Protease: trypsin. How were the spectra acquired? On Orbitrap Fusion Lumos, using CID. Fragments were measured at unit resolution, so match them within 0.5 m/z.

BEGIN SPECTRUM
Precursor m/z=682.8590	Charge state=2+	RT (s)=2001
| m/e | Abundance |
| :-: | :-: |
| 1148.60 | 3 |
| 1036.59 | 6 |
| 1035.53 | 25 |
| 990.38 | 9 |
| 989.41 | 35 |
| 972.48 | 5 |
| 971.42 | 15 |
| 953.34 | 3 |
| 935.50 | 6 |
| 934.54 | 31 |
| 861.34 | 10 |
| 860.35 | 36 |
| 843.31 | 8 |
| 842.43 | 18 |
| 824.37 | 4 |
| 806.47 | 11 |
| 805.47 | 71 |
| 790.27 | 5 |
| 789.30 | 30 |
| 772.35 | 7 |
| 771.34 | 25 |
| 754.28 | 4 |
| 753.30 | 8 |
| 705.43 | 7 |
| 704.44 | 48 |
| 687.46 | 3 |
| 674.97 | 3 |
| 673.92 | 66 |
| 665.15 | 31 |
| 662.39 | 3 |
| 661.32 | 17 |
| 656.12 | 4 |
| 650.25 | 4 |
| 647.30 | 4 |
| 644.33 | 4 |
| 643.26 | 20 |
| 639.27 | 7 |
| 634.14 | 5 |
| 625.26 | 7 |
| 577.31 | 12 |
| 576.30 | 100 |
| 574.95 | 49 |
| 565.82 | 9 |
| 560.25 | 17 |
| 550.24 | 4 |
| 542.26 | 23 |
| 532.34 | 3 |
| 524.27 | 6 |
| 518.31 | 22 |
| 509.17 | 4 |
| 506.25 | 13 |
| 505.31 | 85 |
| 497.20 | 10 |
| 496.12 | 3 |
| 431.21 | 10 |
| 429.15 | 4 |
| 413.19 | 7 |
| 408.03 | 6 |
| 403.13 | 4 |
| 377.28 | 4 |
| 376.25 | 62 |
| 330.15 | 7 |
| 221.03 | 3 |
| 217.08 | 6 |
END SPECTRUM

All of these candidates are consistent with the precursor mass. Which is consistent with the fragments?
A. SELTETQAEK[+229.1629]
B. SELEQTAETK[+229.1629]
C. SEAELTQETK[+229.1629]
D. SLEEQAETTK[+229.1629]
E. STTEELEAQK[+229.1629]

Option A, SELTETQAEK[+229.1629].

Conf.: confident, 99%
What each peak is:
- y3, 576.30
- y2, 505.31
- y5, 805.47
- parent-18(2+), 673.92
- y1, 376.25
- y8(2+), 574.95
- y4, 704.44
- b8, 860.35
- b9, 989.41
- y6, 934.54
- b7, 789.30
- y7, 1035.53
- b7-18, 771.34
- b5-18, 542.26
- y7(2+), 518.31
- b6-18, 643.26
- b8-18, 842.43
- b6, 661.32
- b5, 560.25
- b9-18, 971.42
- y2 iso1, 506.25
- y3 iso1, 577.31
- y5 iso1, 806.47
- b8 iso1, 861.34
- b4, 431.21
- y8-18(2+), 565.82
- b9 iso1, 990.38
- y4 iso1, 705.43
- b3, 330.15
- b4-18, 413.19
- b2, 217.08
- y6 iso1, 935.50
- y7 iso1, 1036.59
- b7 iso1, 790.27
- y1 iso1, 377.28
- b6-18 iso1, 644.33
- y8, 1148.60
- b6 iso1, 662.39
- y4-17, 687.46
- a5, 532.34